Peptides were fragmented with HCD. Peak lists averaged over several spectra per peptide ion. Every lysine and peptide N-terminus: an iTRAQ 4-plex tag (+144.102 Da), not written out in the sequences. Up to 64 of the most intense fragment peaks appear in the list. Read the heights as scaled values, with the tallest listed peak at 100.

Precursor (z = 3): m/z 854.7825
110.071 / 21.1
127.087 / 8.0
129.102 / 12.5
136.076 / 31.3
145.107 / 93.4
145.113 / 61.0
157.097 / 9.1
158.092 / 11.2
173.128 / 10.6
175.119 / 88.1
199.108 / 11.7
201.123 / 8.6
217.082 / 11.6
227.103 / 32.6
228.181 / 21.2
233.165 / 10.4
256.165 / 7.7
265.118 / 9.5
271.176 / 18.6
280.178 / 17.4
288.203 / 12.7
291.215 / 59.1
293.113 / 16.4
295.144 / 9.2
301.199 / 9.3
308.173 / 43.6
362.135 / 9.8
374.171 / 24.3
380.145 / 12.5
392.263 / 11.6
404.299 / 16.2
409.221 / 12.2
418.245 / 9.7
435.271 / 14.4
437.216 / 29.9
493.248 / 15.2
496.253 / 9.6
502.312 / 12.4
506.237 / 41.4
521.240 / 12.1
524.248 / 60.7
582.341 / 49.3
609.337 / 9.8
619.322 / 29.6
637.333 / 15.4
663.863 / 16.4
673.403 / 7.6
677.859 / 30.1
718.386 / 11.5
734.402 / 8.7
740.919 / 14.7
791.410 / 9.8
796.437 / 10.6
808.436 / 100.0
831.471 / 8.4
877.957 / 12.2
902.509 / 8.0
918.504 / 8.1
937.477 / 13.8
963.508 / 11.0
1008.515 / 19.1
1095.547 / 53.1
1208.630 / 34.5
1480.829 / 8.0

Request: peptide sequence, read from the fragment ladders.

With m/z 854.7825 and charge 3+, the precursor has a neutral mass of 2561.326 Da.

Here is the y series, read from the C-terminus and starting from water plus a proton (19.018):
y1 175.119: +156.101 = R
y2 288.203: +113.084 = L/I
y3 435.271: +147.068 = F
y4 582.341: +147.070 = F
y6 808.436: +226.095 = a gap (could be E + P, in either order)
y7 937.477: +129.041 = E
y8 1008.515: +71.038 = A
y9 1095.547: +87.032 = S
y10 1208.630: +113.083 = L/I
y11 1480.829: +272.199 = K(+144.10)
Gap between the last y ion and the whole peptide (MH+): 1081.50 = an unresolved gap

The b series is read from the N-terminus and starts from a proton (1.007):
b1 308.173: +307.166 = Y with the terminal +144.10
b2 437.216: +129.043 = E
b3 524.248: +87.032 = S
b4 637.333: +113.085 = L/I

Across the two ladders, b 637.333 to the complement of y 1480.829: 445.18 = an unresolved gap

From these steps alone: YESL[445.18 Da]KLSAE[226.095 Da]FFLR. Each L may be isoleucine.

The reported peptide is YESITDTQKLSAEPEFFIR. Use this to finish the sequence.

- TDTQ: calculated 445.181, observed 445.18
- PE: calculated 226.095, observed 226.095
Calculated mass 2561.326 Da; observed 2561.326 Da.

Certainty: secure
Peak assignments:
175.12 y1
288.20 y2
435.27 y3
582.34 y4
808.44 y6
937.48 y7
1008.52 y8
1095.55 y9
1208.63 y10
1480.83 y11
740.92 y11++
963.51 y15++
308.17 b1
437.22 b2
524.25 b3
637.33 b4
677.86 b9++
734.40 b10++
877.96 b13++
158.09 y1-NH3
271.18 y2-NH3
418.25 y3-NH3
791.41 y6-NH3
796.44 y12-NH3++
506.24 b3-H2O
619.32 b4-H2O
280.18 a1
409.22 a2
496.25 a3
609.34 a4
173.13 SI-CO internal
199.11 EP-CO internal
201.12 SI internal
217.08 ES internal
227.10 EP internal
295.14 FF internal
374.17 PEF internal
502.31 TQK internal
521.24 PEFF internal
136.08 Y immonium
145.11 whole tag